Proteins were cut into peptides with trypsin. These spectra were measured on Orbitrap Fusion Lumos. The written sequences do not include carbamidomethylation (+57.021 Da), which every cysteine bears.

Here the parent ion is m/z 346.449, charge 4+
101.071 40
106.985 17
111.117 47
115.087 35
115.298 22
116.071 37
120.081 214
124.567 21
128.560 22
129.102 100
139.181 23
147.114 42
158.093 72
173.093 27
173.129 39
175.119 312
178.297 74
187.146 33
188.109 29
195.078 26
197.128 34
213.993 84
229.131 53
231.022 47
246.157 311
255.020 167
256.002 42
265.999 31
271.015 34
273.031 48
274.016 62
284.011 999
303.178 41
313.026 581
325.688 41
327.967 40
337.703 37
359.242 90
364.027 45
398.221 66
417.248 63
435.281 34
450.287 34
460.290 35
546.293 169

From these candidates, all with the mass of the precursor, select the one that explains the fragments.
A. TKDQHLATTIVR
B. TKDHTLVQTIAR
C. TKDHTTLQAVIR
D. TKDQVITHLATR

TKDHTLVQTIAR, choice B. Count of matched b and y ions: 2 for A, 6 for B, 2 for C and 3 for D.

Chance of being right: 99%
Ions assigned:
ion	m/z
y1	175.12
y2	246.16
y3	359.24
y1-17	158.09
b7^2	398.22
y2-17	229.13
Q immonium	101.07
y4	460.29
b3^2	173.09